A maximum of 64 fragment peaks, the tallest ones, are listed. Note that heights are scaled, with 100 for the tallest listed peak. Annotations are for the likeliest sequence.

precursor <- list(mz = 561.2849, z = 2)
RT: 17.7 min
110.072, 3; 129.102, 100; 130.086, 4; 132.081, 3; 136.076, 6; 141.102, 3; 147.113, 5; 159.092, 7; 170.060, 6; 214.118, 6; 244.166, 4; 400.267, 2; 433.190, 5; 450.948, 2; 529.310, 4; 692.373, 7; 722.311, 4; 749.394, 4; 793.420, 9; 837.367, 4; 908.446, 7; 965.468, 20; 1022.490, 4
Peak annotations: a1 = 129.102, y1-NH3 = 130.086, imm(Y) = 136.076, y1 = 147.113, b2 = 214.118, y2 = 244.166, y3 = 400.267, y4 = 529.310, y5 = 692.373, y6 = 793.420, y7 = 908.446, y8 = 965.468
Peptide call: [+57.0215]-VGDTYERPK - 75%
Precursor neutral mass: 1120.555 Da

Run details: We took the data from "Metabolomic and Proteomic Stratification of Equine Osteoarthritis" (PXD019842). Organism(s): Equus caballus. Sample conditions: material: synovial fluid; extract: ProteoMiner depleted. Peptides were produced with trypsin as the protease. Data acquired on Q Exactive.